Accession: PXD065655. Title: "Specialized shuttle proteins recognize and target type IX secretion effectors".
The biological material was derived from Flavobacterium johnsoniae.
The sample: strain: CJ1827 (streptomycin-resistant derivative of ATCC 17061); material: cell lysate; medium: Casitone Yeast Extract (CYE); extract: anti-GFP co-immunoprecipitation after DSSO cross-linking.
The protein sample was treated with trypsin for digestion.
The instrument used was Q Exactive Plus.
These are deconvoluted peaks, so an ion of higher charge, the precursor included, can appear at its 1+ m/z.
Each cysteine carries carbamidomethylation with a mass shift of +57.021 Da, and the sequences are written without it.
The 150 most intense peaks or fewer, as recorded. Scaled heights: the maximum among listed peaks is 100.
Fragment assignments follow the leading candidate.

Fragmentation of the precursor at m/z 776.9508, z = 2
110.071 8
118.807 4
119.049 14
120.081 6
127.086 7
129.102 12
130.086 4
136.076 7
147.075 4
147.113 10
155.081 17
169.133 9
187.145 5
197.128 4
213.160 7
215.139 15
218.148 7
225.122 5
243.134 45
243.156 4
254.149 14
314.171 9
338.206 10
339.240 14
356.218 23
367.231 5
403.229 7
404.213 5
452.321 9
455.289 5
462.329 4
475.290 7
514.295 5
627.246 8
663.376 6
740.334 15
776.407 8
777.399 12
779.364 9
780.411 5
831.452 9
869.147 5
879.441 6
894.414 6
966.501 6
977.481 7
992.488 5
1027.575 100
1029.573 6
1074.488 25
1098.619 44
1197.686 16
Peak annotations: 129.102 y1-H2O | 130.086 y1-NH3 | 147.113 y1 | 169.133 internal-PV-CO | 197.128 internal-PV | 213.160 internal-LV | 215.139 a2 | 225.122 b2-H2O | 243.134 b2 | 338.206 b3-H2O | 356.218 b3 | 367.231 internal-VAPV | 455.289 b4 | 475.290 y5 | 514.295 y10++ | 831.452 y8 | 1027.575 y10 | 1098.619 y11 | 1197.686 y12
Leading candidate: ELLVAPVVEQGAVTK
P(correct): 99%
Chemical formula: C70H121N17O22
Theoretical neutral mass: 1551.8872 Da
Mass error: -0.1 ppm
Explained intensity: 55%
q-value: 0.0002
Precursor neutral mass: 1551.887 Da
Residues whose order the peaks leave open: E1-L2, P6-V7, V8-Q10, G11-T14